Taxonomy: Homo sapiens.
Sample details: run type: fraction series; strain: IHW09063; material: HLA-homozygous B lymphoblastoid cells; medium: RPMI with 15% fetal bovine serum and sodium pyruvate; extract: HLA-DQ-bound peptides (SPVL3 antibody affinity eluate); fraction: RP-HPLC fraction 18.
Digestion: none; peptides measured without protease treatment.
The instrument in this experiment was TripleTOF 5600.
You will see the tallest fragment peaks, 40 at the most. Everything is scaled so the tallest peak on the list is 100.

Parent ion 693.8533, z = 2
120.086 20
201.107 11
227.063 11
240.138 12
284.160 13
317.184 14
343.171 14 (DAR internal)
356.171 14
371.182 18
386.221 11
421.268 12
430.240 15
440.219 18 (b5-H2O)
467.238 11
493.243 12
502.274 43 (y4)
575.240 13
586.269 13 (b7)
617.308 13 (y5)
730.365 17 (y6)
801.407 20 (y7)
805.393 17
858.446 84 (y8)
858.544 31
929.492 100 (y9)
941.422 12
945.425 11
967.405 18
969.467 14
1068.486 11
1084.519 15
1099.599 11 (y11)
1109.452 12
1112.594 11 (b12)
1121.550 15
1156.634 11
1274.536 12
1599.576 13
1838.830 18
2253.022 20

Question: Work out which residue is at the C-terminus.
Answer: Glutamine (Q).

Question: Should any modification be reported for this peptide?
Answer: No modification to report.

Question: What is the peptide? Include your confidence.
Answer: ATDGLAGALDARQQ, 99%